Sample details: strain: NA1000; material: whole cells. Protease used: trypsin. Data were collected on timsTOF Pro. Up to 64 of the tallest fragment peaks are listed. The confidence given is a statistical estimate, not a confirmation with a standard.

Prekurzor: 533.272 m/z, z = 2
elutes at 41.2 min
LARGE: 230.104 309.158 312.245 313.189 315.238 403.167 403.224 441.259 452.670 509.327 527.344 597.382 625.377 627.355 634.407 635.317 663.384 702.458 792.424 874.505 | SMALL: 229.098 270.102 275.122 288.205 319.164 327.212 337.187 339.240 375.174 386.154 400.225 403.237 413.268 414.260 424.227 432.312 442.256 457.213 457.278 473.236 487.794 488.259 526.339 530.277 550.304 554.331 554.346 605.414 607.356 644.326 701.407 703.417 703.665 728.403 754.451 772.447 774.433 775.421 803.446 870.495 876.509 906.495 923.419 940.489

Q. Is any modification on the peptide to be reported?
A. Yep: carbamidomethylation on C1.

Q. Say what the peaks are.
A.
288.205 → y2
375.174 → a3
403.167 → b3
403.224 → y3
550.304 → y4
663.384 → y5
792.424 → y6

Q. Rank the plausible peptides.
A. C(cam)LEIFDLR
Confidence: near certain
Likely interfering peptide: RGLNIAVGDPLFVVK, 3+, precursor 533.32. Ions: b4 441.259, b5 554.346, b6 625.377, y6 702.458, y8 874.505